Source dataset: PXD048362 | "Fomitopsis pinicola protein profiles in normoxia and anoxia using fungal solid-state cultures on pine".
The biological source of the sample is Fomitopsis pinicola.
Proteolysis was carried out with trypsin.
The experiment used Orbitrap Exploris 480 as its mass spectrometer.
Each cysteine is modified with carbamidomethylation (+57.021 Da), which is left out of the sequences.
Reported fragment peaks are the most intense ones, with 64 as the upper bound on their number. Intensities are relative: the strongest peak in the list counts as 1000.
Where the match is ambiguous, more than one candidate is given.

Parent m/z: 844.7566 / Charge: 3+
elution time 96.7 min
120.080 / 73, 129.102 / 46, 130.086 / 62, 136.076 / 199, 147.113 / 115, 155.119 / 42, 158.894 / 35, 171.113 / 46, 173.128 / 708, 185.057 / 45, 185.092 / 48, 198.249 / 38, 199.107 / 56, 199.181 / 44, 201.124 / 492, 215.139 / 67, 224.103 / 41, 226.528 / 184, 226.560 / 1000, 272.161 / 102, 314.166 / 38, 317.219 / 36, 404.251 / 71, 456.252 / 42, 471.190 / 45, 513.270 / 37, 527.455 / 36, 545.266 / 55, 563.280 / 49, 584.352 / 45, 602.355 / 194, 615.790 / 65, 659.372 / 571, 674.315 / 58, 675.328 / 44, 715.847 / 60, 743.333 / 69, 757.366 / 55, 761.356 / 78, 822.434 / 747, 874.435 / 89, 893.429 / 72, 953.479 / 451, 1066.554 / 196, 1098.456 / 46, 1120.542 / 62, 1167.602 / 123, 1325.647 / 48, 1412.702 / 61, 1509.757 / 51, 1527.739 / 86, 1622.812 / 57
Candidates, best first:
1) TVASGFDTIIDSGTTLMYGPTSAVK, confident
Modifications: none
Calculated monoisotopic mass: 2531.2465 Da
Error: +0.6 ppm
Cleavages seen: 14 of 24
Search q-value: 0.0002
Observed mass: 2531.248 Da
Residues the ladder does not order: T1-V2, S4-F6, D7-I10, S12-T14, P20-T21, A23-V24
Matched peaks:
mz,ion
120.080,immonium F
129.102,y1-H2O
130.086,y1-NH3
136.076,immonium Y
147.113,y1
171.113,int. VA
173.128,a2
199.107,int. PT
201.124,b2
215.139,int. TI
272.161,b3
317.219,y3
404.251,y4
545.266,b6-H2O
563.280,b6
602.355,y6
659.372,y7
761.356,b8-H2O
822.434,y8
874.435,b9-H2O
953.479,y9
1066.554,y10
1120.542,b11
1167.602,y11
1412.702,y14
1527.739,y15
1622.812,y16-H2O